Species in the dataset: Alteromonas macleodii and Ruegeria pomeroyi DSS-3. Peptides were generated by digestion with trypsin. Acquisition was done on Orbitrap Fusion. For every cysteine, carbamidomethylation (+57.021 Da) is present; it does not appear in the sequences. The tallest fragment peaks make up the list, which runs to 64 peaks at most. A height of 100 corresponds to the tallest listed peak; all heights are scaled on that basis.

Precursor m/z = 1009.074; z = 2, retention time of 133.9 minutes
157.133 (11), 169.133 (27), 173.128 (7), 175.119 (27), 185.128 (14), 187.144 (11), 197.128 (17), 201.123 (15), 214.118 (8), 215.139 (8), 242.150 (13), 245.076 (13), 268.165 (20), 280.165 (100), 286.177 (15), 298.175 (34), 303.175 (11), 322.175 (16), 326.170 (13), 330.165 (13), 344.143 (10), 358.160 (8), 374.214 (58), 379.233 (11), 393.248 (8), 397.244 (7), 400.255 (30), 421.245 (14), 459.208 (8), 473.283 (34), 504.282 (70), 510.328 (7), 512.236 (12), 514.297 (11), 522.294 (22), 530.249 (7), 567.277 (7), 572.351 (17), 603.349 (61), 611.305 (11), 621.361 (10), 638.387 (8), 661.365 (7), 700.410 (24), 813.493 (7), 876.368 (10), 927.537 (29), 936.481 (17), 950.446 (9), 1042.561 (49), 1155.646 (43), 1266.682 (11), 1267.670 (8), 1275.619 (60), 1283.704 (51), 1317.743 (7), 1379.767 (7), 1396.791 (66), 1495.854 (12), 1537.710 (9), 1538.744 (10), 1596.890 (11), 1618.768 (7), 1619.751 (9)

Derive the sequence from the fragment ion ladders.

In neutral form, the 2+ precursor at m/z 1009.074 has a mass of 2016.133 Da.

y fragments, read from the C-terminus, starting with one water and one proton (19.018):
y1 175.119: +156.101 = R
y2 303.175: +128.056 = Q
y3 374.214: +71.039 = A
y4 473.283: +99.069 = V
y5 572.351: +99.068 = V
y6 700.410: +128.059 = Q
y7 813.493: +113.083 = L/I
y8 927.537: +114.044 = N
y9 1042.561: +115.024 = D
y10 1155.646: +113.085 = L/I
y11 1283.704: +128.058 = Q
y12 1396.791: +113.087 = L/I
y13 1495.854: +99.063 = V
Last y -> MH+ (whole peptide): 521.29 = an unassigned stretch

b ladder, read from the N-terminal end, beginning with a proton (1.007):
b 322.175: +321.168 = an unassigned stretch
b 421.245: +99.070 = V
b 522.294: +101.049 = T
b 621.361: +99.067 = V
b 1317.743: +696.382 = an unassigned stretch

Sequence with mass gaps: (321.168 Da)VTVLQLDNLQVVAQR. Any L could be I.

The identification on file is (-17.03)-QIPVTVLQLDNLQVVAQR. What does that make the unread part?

321.168: (-17.03)-QIP, 321.169 by calculation
The whole peptide comes to 2016.137 Da, against 2016.133 measured.

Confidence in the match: confident, 99%
Fragment matches: int PVT-H2O 280.165, b5-H2O 504.282, y12 1396.791, b6-H2O 603.349, y3 374.214, y11 1283.704, y9 1042.561, y10 1155.646, y4 473.283, int PVT 298.175, y8 927.537, y1 175.119, y6 700.410, b5 522.294, y5 572.351, a2 197.128, b3 322.175, int VT 201.123, b4 421.245, int LQ 242.150, y13 1495.854, y11-NH3 1266.682, y2 303.175, b6 621.361, a4 393.248, int PVTVLQ 638.387, int PVTVL 510.328, y12-NH3 1379.767, y7 813.493, int PVTV 397.244, int VT-CO 173.128, b12 1317.743